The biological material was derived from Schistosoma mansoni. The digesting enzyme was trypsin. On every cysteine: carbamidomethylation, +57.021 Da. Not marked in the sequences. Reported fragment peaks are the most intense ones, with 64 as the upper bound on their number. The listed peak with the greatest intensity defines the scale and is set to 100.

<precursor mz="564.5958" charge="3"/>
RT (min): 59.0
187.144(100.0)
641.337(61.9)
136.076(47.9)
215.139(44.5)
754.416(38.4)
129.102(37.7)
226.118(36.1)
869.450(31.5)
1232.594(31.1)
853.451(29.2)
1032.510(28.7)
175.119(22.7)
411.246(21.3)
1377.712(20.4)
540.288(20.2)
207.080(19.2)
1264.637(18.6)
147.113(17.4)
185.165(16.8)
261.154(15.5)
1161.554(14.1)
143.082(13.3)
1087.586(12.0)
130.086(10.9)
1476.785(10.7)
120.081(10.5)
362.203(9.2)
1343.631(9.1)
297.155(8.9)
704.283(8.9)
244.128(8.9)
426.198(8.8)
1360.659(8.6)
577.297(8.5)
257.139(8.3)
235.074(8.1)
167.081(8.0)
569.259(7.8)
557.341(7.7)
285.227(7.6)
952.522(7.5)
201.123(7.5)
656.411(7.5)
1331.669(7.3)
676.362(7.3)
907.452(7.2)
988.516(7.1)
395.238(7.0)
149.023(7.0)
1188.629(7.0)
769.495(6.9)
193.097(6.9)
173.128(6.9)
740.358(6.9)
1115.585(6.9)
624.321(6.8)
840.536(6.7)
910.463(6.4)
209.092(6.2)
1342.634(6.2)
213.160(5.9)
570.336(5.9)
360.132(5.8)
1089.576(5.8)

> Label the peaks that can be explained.
| m/z | ion |
|---|---|
| 175.119 | y1 |
| 411.246 | y3 |
| 540.288 | y4 |
| 641.337 | y5 |
| 754.416 | y6 |
| 869.450 | y7 |
| 1032.510 | y8 |
| 1161.554 | y9 |
| 1232.594 | y10 |
| 1360.659 | y11 |
| 235.074 | b2 |
| 1342.634 | y11-H2O |
| 1343.631 | y11-NH3 |
| 207.080 | a2 |
| 297.155 | int PQA |
| 426.198 | int PQAE |
| 704.283 | int PQAEYD |
| 136.076 | immonium Y |

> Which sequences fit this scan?
M(+15.99)SPQAEYDITEHVR [near certain, 99%]
Probable second peptide in the scan: TLVINSRPGEVYTNK, 3+, precursor 564.31. Ions: y1 147.113, b2 215.139, y2 261.154, y3 362.203, y8 907.452, y12 1377.712, y13 1476.785